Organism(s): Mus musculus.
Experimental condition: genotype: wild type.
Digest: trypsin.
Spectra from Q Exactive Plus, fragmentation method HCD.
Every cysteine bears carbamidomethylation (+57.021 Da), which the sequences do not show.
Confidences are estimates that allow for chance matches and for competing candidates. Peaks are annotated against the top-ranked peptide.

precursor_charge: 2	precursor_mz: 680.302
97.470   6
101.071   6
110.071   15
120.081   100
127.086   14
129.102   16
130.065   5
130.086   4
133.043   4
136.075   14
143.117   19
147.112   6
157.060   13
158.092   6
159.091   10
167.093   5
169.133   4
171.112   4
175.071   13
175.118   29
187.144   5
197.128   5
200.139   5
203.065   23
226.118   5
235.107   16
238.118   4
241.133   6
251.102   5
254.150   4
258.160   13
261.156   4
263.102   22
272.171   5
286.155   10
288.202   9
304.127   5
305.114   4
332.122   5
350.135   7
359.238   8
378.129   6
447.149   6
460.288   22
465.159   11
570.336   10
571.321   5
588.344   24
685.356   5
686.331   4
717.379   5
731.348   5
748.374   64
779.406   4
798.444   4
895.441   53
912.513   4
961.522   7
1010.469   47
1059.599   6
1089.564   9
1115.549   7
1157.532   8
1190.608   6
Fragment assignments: y1 +R = 175.118, y2 +I = 288.202, y3 +A = 359.238, y4 +T = 460.288, y5 +Q = 588.344, y6 +C = 748.374, y7 +F = 895.441, y8 +D = 1010.469, y9 +F = 1157.532, b2 +SD = 203.065, b3 +F = 350.135, b4 +D = 465.159, y1-17 = 158.092, y5-18 = 570.336, y5-17 = 571.321, y6-17 = 731.348, b3-18 = 332.122, b4-18 = 447.149, a2 = 175.071, int(DF-28) = 235.107, int(DF) = 263.102, int(DFD) = 378.129, immonium Q = 101.071, immonium F = 120.081, immonium C(cam) = 133.043
Suggested sequence: SDFDFCQTAIR (high)
Elemental formula: C58H86N16O20S; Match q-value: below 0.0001; Taxon: Mus musculus; Order not shown by the fragments: S1-D2